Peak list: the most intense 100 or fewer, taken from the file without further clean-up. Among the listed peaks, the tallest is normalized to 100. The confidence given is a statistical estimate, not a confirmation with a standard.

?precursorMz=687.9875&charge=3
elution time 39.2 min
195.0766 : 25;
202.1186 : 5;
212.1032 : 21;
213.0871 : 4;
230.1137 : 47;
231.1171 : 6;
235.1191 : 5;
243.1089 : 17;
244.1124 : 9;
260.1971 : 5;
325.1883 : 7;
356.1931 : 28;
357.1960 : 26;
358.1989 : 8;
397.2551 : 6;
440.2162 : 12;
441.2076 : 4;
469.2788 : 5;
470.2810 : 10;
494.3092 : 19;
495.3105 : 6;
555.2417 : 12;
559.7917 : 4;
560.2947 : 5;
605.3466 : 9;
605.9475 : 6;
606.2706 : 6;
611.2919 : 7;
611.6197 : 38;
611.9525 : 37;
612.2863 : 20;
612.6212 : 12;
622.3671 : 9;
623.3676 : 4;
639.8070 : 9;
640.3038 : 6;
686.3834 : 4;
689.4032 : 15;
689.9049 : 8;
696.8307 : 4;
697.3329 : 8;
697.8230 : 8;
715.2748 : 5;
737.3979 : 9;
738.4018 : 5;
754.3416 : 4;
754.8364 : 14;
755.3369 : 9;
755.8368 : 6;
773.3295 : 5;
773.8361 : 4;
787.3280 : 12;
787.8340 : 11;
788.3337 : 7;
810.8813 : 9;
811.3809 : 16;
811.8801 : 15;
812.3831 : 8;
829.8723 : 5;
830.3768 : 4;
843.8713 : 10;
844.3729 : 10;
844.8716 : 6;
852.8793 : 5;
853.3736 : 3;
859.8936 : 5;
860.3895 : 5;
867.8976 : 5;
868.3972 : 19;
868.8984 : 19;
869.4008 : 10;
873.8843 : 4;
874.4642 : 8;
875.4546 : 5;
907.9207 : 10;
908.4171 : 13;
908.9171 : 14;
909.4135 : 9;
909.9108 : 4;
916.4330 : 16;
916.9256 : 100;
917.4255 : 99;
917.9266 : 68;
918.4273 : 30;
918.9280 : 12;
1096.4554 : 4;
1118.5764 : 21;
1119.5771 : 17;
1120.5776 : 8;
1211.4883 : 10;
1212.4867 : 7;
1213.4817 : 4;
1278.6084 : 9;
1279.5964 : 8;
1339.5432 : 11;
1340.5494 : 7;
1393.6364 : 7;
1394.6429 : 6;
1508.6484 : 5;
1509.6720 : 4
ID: TQPNLDN[Deamidated]C[Carbamidomethyl]PFHDQPHLK (85%); alternatively TQPN[Deamidated]LDNC[Carbamidomethyl]PFHDQPHLK (5%)
PTMs: deamidation on N7 and carbamidomethylation on C8
Molecular formula: C89H132N26O29S
Monoisotopic mass: 2060.9374 Da
Explained intensity: 70%
Backbone bonds with an ion: 13 of 16
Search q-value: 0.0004
Protein: Cystatin-C (CST3, P01034)
Species: Homo sapiens
Measured neutral mass: 2060.941 Da
Residues whose order the peaks leave open: T1-Q2, P9-F10, L16-K17
Labelled peaks for the first candidate: y2 (260.20); y3 (397.26); y4 (494.31); y5 (622.37); y6 (737.40); y7 (874.46); y9 (1118.58); y9++ (559.79); y10 (1278.61); y10++ (639.81); y11 (1393.64); y12 (1508.65); y12++ (754.84); y13++ (811.38); y14++ (868.40); y15++ (916.93); y15+++ (611.62); b2 (230.11); b4 (441.21); y5-NH3 (605.35); y14-NH3++ (859.89); y15-H2O++ (907.92); y15-NH3++ (908.42); b2-H2O (212.10); b2-NH3 (213.09); a2 (202.12); internal-PH (235.12); internal-PNL (325.19); internal-PNLD (440.22); internal-PNLDN[Deamidated] (555.24); internal-PNLDN[Deamidated]C[Carbamidomethyl] (715.27); b2 isotope (231.12); y4 isotope (495.31); y9++ isotope (560.29); y15+++ isotope (611.95); y15+++ 2nd isotope (612.29); y15+++ 3rd isotope (612.62); y5 isotope (623.37); y10++ isotope (640.30); y6 isotope (738.40); y12++ isotope (755.34); y12++ 2nd isotope (755.84); y13++ isotope (811.88); y13++ 2nd isotope (812.38); y14-NH3++ isotope (860.39); y14++ isotope (868.90); y14++ 2nd isotope (869.40); y15-NH3++ isotope (908.92); y15-NH3++ 2nd isotope (909.41); y15-NH3++ 3rd isotope (909.91); y15++ isotope (917.43); y15++ 2nd isotope (917.93); y15++ 3rd isotope (918.43); y9 isotope (1119.58); y9 2nd isotope (1120.58); y11 isotope (1394.64)

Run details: Sample from Homo sapiens. Recorded for this sample: health: colorectal cancer. Proteolysis was carried out with trypsin. Spectra were acquired by HCD fragmentation; the instrument was Q Exactive.